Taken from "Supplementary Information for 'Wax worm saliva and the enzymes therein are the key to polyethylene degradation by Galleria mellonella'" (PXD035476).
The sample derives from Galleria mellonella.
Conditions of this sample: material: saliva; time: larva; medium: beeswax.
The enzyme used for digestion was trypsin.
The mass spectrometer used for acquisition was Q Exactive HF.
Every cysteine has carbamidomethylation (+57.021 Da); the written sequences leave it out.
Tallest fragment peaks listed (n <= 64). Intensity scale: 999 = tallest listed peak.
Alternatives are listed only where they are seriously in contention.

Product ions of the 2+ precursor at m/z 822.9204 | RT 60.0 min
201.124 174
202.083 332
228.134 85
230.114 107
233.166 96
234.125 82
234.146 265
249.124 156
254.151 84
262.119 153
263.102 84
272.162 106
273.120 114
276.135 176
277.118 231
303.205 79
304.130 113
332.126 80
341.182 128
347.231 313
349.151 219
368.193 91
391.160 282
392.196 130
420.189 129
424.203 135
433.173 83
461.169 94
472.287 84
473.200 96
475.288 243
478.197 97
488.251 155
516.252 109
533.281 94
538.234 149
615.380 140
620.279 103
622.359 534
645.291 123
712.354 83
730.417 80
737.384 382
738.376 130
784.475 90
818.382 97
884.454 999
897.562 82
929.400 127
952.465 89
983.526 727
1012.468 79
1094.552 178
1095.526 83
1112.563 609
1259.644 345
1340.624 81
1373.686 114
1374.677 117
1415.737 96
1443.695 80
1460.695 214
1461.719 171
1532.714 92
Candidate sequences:
* IASNFEVFDFQLSK, probability 99%
PTMs: none
Molecular formula: C77H113N17O23
Calculated monoisotopic mass: 1643.8195 Da
Precursor mass error: +4.1 ppm
Matched intensity: 70%
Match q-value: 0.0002
Protein's organism: Galleria mellonella
Observed mass: 1643.826 Da
Order not fixed by the main ion series: I1-A2, S13-K14
Ions assigned:
ion	m/z
int LS	201.124
int SN	202.083
int NF-CO	234.125
y2	234.146
int FE-CO	249.124
b3-H2O	254.151
int NF	262.119
int FD	263.102
b3	272.162
int ASN	273.120
int FQ	276.135
int FE	277.118
y3	347.231
int SNF	349.151
b4-H2O	368.193
int ASNF	420.189
y4	475.288
int SNFE	478.197
b5-NH3	516.252
b5	533.281
int FDFQ	538.234
y5	622.359
b6-NH3	645.291
y6	737.384
y7	884.454
y8	983.526
y9-H2O	1094.552
y9-NH3	1095.526
y9	1112.563
y10	1259.644
y11	1373.686
y12-NH3	1443.695
y12	1460.695